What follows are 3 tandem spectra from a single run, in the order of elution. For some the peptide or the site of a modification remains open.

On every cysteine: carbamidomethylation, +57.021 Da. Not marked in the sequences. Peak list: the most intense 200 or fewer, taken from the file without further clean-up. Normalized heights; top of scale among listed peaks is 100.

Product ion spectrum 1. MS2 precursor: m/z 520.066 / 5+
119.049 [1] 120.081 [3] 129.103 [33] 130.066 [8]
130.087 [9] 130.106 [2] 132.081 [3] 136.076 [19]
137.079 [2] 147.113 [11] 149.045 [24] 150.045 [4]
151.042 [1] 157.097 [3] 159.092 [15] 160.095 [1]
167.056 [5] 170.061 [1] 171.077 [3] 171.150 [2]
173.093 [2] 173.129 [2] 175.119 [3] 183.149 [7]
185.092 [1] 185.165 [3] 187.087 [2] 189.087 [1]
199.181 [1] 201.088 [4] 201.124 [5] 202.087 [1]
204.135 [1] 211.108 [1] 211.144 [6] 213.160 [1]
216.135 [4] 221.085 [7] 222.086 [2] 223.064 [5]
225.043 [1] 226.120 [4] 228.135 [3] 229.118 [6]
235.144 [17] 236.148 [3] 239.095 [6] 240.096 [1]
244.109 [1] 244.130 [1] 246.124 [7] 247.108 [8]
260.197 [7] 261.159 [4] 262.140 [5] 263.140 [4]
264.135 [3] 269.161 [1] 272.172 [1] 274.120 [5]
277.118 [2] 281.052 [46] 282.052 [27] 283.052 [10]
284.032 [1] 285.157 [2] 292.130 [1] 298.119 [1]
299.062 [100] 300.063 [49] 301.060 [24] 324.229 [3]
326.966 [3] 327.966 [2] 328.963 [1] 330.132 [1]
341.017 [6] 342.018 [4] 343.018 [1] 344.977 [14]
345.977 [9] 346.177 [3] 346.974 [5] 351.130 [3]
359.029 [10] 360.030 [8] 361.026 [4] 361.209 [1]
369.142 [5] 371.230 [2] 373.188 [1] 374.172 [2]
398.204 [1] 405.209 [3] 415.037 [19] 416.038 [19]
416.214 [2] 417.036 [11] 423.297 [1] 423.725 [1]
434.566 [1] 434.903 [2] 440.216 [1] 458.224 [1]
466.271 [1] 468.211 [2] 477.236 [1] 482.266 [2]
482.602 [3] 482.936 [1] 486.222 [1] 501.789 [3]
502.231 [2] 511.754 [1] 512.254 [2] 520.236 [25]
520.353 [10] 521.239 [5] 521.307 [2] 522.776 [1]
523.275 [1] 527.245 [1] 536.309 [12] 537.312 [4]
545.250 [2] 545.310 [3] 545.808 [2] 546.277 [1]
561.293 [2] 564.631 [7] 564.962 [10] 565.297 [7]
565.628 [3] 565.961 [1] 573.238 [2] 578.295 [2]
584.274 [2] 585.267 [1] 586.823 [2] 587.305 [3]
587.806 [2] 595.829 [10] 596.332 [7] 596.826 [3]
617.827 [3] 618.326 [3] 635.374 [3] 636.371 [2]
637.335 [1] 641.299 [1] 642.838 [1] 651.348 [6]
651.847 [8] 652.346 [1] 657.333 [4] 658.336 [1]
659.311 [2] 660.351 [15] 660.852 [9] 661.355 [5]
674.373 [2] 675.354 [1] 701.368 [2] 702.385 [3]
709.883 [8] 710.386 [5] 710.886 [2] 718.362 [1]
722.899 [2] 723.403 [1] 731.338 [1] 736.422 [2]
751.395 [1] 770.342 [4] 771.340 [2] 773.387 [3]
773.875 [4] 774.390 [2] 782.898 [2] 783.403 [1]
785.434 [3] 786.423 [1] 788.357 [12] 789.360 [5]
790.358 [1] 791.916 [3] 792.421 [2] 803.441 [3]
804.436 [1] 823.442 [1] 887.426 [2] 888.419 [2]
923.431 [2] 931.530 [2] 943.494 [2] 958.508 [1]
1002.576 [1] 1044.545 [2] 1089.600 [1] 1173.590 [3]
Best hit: SKAEEWGVQYVETSAKTRANVDK (almost certain, 99%)
Elemental formula: C112H178N32O39
Measured neutral mass: 2595.294 Da
Residues the ladder does not order: S1-K2, A3-E4, E5-W6, Q9-Y10, R18-N20
Ion assignments:
* 129.10 = y1-H2O+
* 130.09 = y1-NH3+
* 130.11 = y1-H2O+ iso1
* 136.08 = immonium Y
* 137.08 = immonium Y iso1
* 147.11 = y1+
* 159.09 = immonium W
* 160.10 = immonium W iso1
* 216.14 = b2+
* 244.13 = y2-H2O+
* 262.14 = y2+
* 269.16 = b3-H2O+
* 285.16 = internal GVQ
* 330.13 = internal AEE
* 361.21 = y3+
* 398.20 = b4-H2O+
* 416.21 = b4+
* 458.22 = y4-NH3+
* 466.27 = y8++
* 501.79 = y9++
* 527.25 = b5-H2O+
* 545.31 = y10++
* 545.81 = y10++ iso1
* 586.82 = y11-H2O++
* 595.83 = y11++
* 596.33 = y11++ iso1
* 651.35 = y12-H2O++
* 651.85 = y12-H2O++ iso1
* 652.35 = y12-H2O++ iso2
* 660.35 = y12++
* 660.85 = y12++ iso1
* 661.36 = y12++ iso2
* 701.37 = y13-NH3++
* 702.39 = y6+
* 709.88 = y13++
* 710.39 = y13++ iso1
* 710.89 = y13++ iso2
* 731.34 = b6+
* 770.34 = b7-H2O+
* 771.34 = b7-H2O+ iso1
* 782.90 = y14-NH3++
* 783.40 = y14-NH3++ iso1
* 785.43 = y7-H2O+
* 788.36 = b7+
* 789.36 = b7+ iso1
* 790.36 = b7+ iso2
* 803.44 = y7+
* 887.43 = b8+
* 931.53 = y8+
* 1002.58 = y9+
* 1089.60 = y10+

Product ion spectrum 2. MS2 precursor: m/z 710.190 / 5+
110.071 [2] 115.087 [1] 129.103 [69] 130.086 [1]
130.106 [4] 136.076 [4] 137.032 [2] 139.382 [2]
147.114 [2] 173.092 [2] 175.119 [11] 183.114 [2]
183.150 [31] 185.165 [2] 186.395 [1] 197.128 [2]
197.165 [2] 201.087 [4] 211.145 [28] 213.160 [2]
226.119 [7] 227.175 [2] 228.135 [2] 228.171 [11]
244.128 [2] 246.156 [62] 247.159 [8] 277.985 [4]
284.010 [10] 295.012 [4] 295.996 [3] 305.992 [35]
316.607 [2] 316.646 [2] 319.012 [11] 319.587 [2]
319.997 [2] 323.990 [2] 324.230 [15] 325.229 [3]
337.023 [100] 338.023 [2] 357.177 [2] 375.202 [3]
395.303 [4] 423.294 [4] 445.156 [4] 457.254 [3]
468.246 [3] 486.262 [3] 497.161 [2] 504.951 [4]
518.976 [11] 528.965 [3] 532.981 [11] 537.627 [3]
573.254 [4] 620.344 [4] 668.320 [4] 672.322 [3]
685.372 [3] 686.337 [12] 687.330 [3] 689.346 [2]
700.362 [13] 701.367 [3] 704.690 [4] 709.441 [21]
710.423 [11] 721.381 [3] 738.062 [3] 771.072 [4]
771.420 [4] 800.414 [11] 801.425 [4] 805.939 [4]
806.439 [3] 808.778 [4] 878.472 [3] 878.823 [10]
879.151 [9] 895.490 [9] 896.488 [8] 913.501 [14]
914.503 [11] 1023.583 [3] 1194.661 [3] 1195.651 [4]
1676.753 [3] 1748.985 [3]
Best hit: VKAEEDKIPLLVVGN(+0.98)KSDLEERRQVPVEEAR (about even, 60%); else VKAEEDKIPLLVVGNKSDLEERRQVPVEEAR picked at isotope +1 (less likely, 20%); else VKAEEDKIPLLVVGNKSDLEERRQ(+0.98)VPVEEAR (less likely, 5%)
Measured neutral mass: 3545.914 Da
Ion assignments, taking the likeliest candidate:
* 175.12 = y1+
* 211.15 = b2-NH3+
* 228.17 = b2+
* 246.16 = y2+
* 247.16 = y2+ iso1
* 324.23 = internal IPL
* 375.20 = y3+
* 445.16 = internal AEED
* 457.25 = b8++
* 537.63 = y13+++
* 620.34 = y10++
* 672.32 = b6+
* 700.36 = y6+
* 701.37 = y6+ iso1
* 738.06 = y19+++
* 771.07 = y20+++
* 800.41 = b7+
* 805.94 = y13++
* 806.44 = y13++ iso1
* 808.78 = y21+++
* 878.82 = y23+++
* 879.15 = y23+++ iso1
* 895.49 = b8-H2O+
* 896.49 = b8-H2O+ iso1
* 913.50 = b8+
* 914.50 = b8+ iso1

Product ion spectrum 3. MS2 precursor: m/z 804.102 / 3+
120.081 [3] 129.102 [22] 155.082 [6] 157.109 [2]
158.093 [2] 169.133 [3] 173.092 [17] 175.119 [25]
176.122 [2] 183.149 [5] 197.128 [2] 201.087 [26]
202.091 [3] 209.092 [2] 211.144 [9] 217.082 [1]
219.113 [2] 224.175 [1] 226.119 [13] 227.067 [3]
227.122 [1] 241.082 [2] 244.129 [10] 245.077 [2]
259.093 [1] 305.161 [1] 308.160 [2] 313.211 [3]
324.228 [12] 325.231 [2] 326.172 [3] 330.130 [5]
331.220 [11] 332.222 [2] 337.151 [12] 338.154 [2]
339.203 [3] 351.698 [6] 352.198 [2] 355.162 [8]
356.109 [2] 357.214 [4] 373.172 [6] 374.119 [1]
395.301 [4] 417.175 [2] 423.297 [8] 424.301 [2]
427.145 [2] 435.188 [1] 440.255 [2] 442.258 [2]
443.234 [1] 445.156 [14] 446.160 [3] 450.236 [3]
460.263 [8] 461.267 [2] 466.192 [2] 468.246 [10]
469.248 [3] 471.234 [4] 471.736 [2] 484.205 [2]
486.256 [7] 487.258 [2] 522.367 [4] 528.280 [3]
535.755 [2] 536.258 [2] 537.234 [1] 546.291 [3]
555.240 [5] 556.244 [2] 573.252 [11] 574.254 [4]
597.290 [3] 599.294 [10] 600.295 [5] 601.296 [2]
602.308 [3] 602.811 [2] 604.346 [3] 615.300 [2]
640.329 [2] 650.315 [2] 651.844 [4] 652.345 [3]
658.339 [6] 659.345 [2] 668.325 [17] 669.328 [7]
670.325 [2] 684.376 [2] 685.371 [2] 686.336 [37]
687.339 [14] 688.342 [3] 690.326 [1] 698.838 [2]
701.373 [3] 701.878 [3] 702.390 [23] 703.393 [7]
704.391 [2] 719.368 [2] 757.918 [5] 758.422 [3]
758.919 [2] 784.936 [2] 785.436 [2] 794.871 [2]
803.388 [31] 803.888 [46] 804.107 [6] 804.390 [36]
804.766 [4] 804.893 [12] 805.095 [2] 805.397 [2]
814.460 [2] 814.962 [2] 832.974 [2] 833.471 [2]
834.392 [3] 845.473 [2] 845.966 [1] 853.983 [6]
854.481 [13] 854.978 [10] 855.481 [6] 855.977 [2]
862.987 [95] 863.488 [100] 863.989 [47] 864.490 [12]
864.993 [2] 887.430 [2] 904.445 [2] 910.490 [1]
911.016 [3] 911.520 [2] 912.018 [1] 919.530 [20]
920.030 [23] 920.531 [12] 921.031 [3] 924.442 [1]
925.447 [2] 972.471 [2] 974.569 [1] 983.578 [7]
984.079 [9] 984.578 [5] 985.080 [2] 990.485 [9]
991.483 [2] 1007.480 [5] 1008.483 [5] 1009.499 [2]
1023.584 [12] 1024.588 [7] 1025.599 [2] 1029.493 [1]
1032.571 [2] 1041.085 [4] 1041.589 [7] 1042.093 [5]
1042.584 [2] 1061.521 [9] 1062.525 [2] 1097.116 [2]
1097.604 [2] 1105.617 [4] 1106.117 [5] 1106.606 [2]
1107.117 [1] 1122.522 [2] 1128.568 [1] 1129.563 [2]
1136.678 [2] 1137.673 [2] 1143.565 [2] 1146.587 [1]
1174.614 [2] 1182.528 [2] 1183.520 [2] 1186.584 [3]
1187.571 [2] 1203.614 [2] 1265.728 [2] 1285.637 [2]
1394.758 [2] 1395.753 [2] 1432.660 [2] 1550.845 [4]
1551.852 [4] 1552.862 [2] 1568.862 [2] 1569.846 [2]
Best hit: AEEDKIPLLVVGNKSDLEERR (almost certain, 99%)
Elemental formula: C103H176N30O36
Measured neutral mass: 2409.284 Da
Residues the ladder does not order: A1-E2, N13-K14, S15-D16, L17-E18
Ion assignments:
* 157.11 = y1-H2O+
* 158.09 = y1-NH3+
* 173.09 = a2+
* 175.12 = y1+
* 176.12 = y1+ iso1
* 183.15 = internal IP-CO
* 201.09 = b2+
* 202.09 = b2+ iso1
* 211.14 = internal IP
* 217.08 = internal ED-CO
* 227.07 = internal ED-H2O
* 241.08 = internal EE-H2O
* 244.13 = internal DK
* 245.08 = internal ED
* 259.09 = internal EE
* 313.21 = y2-H2O+
* 324.23 = internal IPL
* 325.23 = internal IPL iso1
* 330.13 = b3+
* 331.22 = y2+
* 332.22 = y2+ iso1
* 351.70 = y5++
* 352.20 = y5++ iso1
* 355.16 = internal EDK-H2O
* 356.11 = internal EED-H2O
* 357.21 = internal DKI
* 373.17 = internal EDK
* 374.12 = internal EED
* 423.30 = internal PLLV
* 424.30 = internal PLLV iso1
* 427.15 = b4-H2O+
* 443.23 = y3-NH3+
* 445.16 = b4+
* 446.16 = b4+ iso1
* 460.26 = y3+
* 461.27 = y3+ iso1
* 486.26 = internal EDKI
* 487.26 = internal EDKI iso1
* 522.37 = internal PLLVV
* 528.28 = internal LEER
* 555.24 = b5-H2O+
* 556.24 = b5-H2O+ iso1
* 573.25 = b5+
* 574.25 = b5+ iso1
* 602.31 = y10++
* 602.81 = y10++ iso1
* 604.35 = b11++
* 651.84 = y11++
* 652.35 = y11++ iso1
* 658.34 = a6+
* 659.35 = a6+ iso1
* 668.33 = b6-H2O+
* 669.33 = b6-H2O+ iso1
* 684.38 = y5-H2O+
* 686.34 = b6+
* 687.34 = b6+ iso1
* 688.34 = b6+ iso2
* 701.37 = y12++
* 701.88 = y12++ iso1
* 702.39 = y5+
* 703.39 = y5+ iso1
* 704.39 = y5+ iso2
* 757.92 = y13++
* 758.42 = y13++ iso1
* 758.92 = y13++ iso2
* 804.11 = parent+++
* 814.46 = y14++
* 814.96 = y14++ iso1
* 853.98 = y15-H2O++
* 854.48 = y15-NH3++
* 854.98 = y15-NH3++ iso1
* 855.48 = y15-NH3++ iso2
* 855.98 = y15-NH3++ iso3
* 862.99 = y15++
* 863.49 = y15++ iso1
* 863.99 = y15++ iso2
* 864.49 = y15++ iso3
* 887.43 = y7-NH3+
* 904.45 = y7+
* 911.02 = y16-NH3++
* 911.52 = y16-NH3++ iso1
* 912.02 = y16-NH3++ iso2
* 919.53 = y16++
* 920.03 = y16++ iso1
* 920.53 = y16++ iso2
* 921.03 = y16++ iso3
* 974.57 = y17-H2O++
* 983.58 = y17++
* 984.08 = y17++ iso1
* 984.58 = y17++ iso2
* 985.08 = y17++ iso3
* 1032.57 = y18-NH3++
* 1041.09 = y18++
* 1041.59 = y18++ iso1
* 1042.09 = y18++ iso2
* 1105.62 = y19++
* 1106.12 = y19++ iso1
* 1128.57 = y9-H2O+
* 1129.56 = y9-NH3+
* 1146.59 = y9+
* 1186.58 = y10-NH3+
* 1203.61 = y10+

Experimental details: Species sampled: Homo sapiens. Protein digestion was performed with trypsin. Tandem mass spectra were obtained by HCD.